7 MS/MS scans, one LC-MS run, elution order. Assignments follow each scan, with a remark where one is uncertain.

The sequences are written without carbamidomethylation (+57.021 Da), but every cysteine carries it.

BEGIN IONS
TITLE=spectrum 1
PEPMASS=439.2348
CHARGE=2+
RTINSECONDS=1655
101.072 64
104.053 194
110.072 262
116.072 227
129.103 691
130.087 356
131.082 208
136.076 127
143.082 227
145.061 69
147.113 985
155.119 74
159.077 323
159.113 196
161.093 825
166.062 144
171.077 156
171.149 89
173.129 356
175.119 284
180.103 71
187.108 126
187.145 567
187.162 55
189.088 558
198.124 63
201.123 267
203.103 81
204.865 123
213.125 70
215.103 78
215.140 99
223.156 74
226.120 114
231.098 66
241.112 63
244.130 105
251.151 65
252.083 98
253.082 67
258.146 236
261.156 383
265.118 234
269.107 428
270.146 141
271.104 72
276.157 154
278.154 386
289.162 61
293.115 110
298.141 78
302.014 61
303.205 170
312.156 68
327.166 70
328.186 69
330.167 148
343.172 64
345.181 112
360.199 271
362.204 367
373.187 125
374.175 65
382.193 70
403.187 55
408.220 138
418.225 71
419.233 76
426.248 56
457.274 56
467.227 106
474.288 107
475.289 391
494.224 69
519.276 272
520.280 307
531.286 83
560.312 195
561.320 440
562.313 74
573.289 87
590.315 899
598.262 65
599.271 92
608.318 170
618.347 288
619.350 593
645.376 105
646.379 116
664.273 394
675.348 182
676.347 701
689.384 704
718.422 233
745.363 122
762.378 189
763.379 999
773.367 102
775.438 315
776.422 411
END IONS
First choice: TSVDLTNK (99%)
Elemental formula: C36H64N10O15; Backbone bonds with an ion: 7 of 7; Protein: Acyl-coenzyme A thioesterase 13 (ACOT13, Q9NPJ3); Cleavage: one end was not made by the enzyme
Fragment ions: {"y1-H2O": 129.103, "y1-NH3": 130.087, "y1": 147.113, "a2": 161.093, "b2-H2O": 171.077, "b2": 189.088, "y2-NH3": 244.130, "y2": 261.156, "b3-H2O": 270.146, "internal-DLT-H2O": 312.156, "internal-VDL": 328.186, "internal-DLT": 330.167, "y3-NH3": 345.181, "y3": 362.204, "b4": 403.187, "y4-H2O": 457.274, "y4": 475.289, "y5-NH3": 573.289, "y5": 590.315, "y6": 689.384, "y7": 776.422}

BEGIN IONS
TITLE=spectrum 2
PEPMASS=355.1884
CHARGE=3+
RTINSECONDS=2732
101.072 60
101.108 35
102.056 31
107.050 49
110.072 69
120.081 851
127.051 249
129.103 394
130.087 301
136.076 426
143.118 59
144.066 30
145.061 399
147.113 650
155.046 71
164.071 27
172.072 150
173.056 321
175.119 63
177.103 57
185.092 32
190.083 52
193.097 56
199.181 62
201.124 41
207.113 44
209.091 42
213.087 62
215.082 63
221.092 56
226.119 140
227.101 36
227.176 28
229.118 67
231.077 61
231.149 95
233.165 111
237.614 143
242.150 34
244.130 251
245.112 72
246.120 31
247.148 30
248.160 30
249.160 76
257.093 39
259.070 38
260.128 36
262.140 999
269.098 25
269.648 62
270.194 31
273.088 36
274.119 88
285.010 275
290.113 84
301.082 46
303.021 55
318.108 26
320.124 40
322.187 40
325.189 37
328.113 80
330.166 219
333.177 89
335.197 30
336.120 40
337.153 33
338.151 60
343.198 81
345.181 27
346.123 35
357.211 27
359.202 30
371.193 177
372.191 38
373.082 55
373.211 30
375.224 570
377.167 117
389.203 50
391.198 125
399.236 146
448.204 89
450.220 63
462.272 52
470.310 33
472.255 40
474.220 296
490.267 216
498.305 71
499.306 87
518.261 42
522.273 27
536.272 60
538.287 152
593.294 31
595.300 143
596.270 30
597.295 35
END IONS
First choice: KDVFVPDDK isolated at M+1 (99%)
Elemental formula: C48H75N11O16; Backbone bonds with an ion: 7 of 8; Protein: Myosin-7 (MYH7, P12883)
Fragment ions: {"a1": 101.108, "imm. F": 120.081, "y1-H2O": 129.103, "y1-NH3": 130.087, "y1": 147.113, "b2-H2O": 226.119, "b2-NH3": 227.101, "y4++": 237.614, "b2": 244.130, "y2-NH3": 245.112, "y2": 262.140, "b3-H2O": 325.189, "internal-PDD": 328.113, "b3": 343.198, "y3": 377.167, "a4": 462.272, "b4-H2O": 472.255, "y4": 474.220, "b4": 490.267}

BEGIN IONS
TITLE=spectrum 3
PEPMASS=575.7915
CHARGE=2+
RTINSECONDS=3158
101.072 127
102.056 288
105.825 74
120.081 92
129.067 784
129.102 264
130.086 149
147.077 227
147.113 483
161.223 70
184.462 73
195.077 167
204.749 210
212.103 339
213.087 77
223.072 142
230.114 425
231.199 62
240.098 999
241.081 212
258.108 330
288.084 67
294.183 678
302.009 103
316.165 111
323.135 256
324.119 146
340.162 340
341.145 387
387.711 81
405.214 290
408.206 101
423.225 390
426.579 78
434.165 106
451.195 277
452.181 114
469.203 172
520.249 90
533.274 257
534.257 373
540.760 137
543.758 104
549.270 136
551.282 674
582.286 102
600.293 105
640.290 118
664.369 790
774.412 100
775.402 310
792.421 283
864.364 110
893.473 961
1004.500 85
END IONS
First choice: EQTQIQEFK (99%)
Elemental formula: C50H79N13O18; Backbone bonds with an ion: 7 of 8; Cleavage: one end was not made by the enzyme
Fragment ions: {"imm. Q": 101.072, "a1": 102.056, "imm. F": 120.081, "y1-H2O": 129.102, "y1-NH3": 130.086, "y1": 147.113, "a2": 230.114, "b2-H2O": 240.098, "b2-NH3": 241.081, "b2": 258.108, "y2": 294.183, "b3-H2O": 341.145, "y6-H2O++": 387.711, "y3-H2O": 405.214, "y3": 423.225, "b4-H2O": 469.203, "y4-H2O": 533.274, "y4-NH3": 534.257, "y4": 551.282, "b5-H2O": 582.286, "b5": 600.293, "y5": 664.369, "y6-H2O": 774.412, "y6-NH3": 775.402, "y6": 792.421, "y7": 893.473, "y8-NH3": 1004.500}

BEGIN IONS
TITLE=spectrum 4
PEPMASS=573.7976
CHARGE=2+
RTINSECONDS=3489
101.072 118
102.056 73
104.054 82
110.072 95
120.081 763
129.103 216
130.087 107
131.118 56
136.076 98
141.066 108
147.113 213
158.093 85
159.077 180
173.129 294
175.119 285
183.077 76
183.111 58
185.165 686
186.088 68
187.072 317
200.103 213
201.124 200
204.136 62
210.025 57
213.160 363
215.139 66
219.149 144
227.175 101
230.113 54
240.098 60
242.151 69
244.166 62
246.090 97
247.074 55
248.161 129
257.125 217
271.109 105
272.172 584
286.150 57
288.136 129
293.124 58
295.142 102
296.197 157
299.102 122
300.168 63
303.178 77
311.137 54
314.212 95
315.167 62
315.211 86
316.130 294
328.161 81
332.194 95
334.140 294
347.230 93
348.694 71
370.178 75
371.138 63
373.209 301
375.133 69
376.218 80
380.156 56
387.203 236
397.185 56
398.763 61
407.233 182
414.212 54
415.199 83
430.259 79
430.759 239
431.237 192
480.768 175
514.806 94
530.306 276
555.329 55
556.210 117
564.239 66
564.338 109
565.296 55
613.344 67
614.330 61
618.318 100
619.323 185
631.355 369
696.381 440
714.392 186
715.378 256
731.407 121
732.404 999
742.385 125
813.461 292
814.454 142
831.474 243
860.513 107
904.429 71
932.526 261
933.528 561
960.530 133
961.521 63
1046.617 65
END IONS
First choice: GEFVT(-h2o)TVQQR (25%)
Fragment ions: {"imm. Q": 101.072, "imm. E": 102.056, "imm. F": 120.081, "y1-NH3": 158.093, "a2": 159.077, "y1": 175.119, "b2": 187.072, "y2-NH3": 286.150, "y2": 303.178, "b3-H2O": 316.130, "b3": 334.140, "y6-H2O++": 348.694, "y7++": 407.233, "y3-NH3": 414.212, "b4-H2O": 415.199, "y3": 431.237, "y8++": 480.768, "y4": 530.306, "y5-H2O": 613.344, "y5-NH3": 614.330, "y5": 631.355, "y6-H2O": 696.381, "y6": 714.392, "y7": 813.461, "y8": 960.530}

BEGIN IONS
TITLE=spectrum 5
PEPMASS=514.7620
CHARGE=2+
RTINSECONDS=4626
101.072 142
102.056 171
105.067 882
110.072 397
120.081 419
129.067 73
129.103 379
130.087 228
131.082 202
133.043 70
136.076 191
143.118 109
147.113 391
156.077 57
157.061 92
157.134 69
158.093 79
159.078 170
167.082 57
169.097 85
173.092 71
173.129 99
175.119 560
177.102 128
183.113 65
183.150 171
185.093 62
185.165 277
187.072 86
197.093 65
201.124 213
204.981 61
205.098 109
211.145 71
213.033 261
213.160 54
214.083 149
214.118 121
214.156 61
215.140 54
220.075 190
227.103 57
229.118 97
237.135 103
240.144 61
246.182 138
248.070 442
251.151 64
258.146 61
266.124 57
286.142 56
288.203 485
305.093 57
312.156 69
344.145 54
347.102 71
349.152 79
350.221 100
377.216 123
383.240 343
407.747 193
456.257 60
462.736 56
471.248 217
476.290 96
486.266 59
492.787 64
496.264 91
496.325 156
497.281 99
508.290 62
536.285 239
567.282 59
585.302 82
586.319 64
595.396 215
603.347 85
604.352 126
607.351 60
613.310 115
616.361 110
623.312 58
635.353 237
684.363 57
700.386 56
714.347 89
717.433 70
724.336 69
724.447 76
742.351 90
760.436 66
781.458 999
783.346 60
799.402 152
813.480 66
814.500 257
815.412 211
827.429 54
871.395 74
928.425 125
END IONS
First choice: SCGEVIHVK (99%)
Elemental formula: C43H73N13O14S; Backbone bonds with an ion: 8 of 8; Protein: Inorganic pyrophosphatase 2, mitochondrial (PPA2, Q9H2U2); Cleavage: one end was not made by the enzyme
Fragment ions: {"imm. E": 102.056, "imm. H": 110.072, "y1-H2O": 129.103, "y1-NH3": 130.087, "imm. C(cam)": 133.043, "y1": 147.113, "a2": 220.075, "y2": 246.182, "b2": 248.070, "internal-GEV": 286.142, "b3": 305.093, "internal-CGE": 347.102, "internal-VIH": 350.221, "y3": 383.240, "y8-NH3++": 462.736, "y8++": 471.248, "y4": 496.325, "y5": 595.396, "y7": 781.458, "b7": 783.346}

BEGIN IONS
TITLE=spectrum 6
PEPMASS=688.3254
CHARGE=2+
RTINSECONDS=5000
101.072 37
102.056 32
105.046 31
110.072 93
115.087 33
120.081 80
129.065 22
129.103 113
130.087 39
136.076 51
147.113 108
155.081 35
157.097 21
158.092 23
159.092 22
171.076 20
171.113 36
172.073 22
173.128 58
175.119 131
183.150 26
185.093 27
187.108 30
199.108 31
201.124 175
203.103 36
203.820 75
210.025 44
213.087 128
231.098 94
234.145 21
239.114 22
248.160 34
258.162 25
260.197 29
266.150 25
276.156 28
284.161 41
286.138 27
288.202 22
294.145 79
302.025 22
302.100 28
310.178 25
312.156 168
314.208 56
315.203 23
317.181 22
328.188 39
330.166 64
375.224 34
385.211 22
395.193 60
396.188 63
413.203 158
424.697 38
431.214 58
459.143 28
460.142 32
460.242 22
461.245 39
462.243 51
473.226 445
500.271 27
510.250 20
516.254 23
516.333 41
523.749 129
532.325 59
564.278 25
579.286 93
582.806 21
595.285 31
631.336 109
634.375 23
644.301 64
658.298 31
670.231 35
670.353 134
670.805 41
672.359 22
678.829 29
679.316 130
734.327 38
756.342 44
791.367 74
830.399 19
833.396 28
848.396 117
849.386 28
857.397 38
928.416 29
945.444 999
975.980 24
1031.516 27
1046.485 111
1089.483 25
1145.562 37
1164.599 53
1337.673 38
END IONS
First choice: ETVTPGPN(deam)FQER (95%)
Elemental formula: C59H90N16O22; Backbone bonds with an ion: 7 of 11; Protein: Palmdelphin (PALMD, Q9NP74)
Fragment ions: {"imm. Q": 101.072, "a1": 102.056, "imm. F": 120.081, "internal-PG": 155.081, "y1-NH3": 158.092, "internal-TP-CO": 171.113, "internal-TV-CO": 173.128, "y1": 175.119, "internal-TP": 199.108, "internal-TV": 201.124, "a2": 203.103, "b2-H2O": 213.087, "b2": 231.098, "b3-H2O": 312.156, "b3": 330.166, "y6++": 396.188, "b4-H2O": 413.203, "y7++": 424.697, "b4": 431.214, "y8++": 473.226, "y9++": 523.749, "y10-H2O++": 564.278, "y4": 579.286, "parent-H2O++": 679.316, "y6": 791.367, "y7": 848.396, "y8-NH3": 928.416, "y8": 945.444, "y9": 1046.485, "y10": 1145.562}

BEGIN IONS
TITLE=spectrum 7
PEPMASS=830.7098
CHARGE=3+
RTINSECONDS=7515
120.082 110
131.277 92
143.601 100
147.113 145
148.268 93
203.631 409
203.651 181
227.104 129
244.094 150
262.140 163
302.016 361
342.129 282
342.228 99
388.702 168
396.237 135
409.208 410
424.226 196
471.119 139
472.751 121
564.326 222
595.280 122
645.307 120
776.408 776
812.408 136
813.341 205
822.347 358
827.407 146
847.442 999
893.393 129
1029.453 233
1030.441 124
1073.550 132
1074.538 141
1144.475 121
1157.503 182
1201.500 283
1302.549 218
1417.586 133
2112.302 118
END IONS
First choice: APARPAPDAPEDTGDSDEW(kyn)VFDK (85%)
Elemental formula: C107H156N28O41; Backbone bonds with an ion: 13 of 22; Protein: Myosin-binding protein C, cardiac-type (MYBPC3, Q14896)
Fragment ions: {"imm. F": 120.082, "y1": 147.113, "internal-PE": 227.104, "y2": 262.140, "internal-PED": 342.129, "b8++": 388.702, "b4": 396.237, "y3": 409.208, "b9++": 424.226, "b10++": 472.751, "b6": 564.326, "b13++": 645.307, "b8": 776.408, "y14-H2O++": 813.341, "y14++": 822.347, "b9": 847.442, "y8": 1029.453, "b11": 1073.550, "y9": 1144.475, "y10": 1201.500, "y11": 1302.549, "y12": 1417.586}

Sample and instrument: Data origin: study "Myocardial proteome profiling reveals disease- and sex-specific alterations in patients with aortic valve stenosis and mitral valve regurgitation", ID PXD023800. Taxonomy: Homo sapiens. Sample conditions: run type: pooled QC; method: Q Exactive HF-X, label-free data-dependent acquisition, unfractionated. Digestion: trypsin. Fragmentation by HCD.